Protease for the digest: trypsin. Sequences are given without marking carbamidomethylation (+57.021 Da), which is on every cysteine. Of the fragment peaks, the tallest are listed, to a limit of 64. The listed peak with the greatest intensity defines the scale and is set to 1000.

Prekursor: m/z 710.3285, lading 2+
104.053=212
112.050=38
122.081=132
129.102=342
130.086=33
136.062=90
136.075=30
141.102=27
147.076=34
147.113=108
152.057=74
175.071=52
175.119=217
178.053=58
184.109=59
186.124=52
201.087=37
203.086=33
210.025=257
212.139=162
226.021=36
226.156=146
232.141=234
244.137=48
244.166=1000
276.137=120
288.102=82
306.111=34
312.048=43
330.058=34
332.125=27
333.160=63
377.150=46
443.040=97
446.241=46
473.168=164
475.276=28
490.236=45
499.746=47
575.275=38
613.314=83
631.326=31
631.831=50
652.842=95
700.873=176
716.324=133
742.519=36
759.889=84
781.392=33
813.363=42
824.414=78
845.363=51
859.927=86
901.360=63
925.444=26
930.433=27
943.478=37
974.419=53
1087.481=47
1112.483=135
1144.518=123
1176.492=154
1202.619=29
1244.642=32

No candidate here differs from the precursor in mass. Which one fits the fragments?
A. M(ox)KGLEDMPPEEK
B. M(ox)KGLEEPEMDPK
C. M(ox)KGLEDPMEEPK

Best fit: B
Count the b and y ions that match: 9 for A, 14 for B and 11 for C.

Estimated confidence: almost certain, 99%
Matched peaks: 244.166: y2 | 129.102: y1-H2O | 104.053: immonium M | 473.168: int(PEMD) | 212.139: b2-CH4SO | 1176.492: b10 | 226.156: y2-H2O | 716.324: y6 | 1144.518: y10 | 276.137: b2 | 147.113: y1 | 333.160: b3 | 974.419: y8 | 845.363: y7 | 1087.481: y9 | 446.241: b4 | 490.236: y4 | 575.275: b5 | 130.086: y1-NH3 | 930.433: b8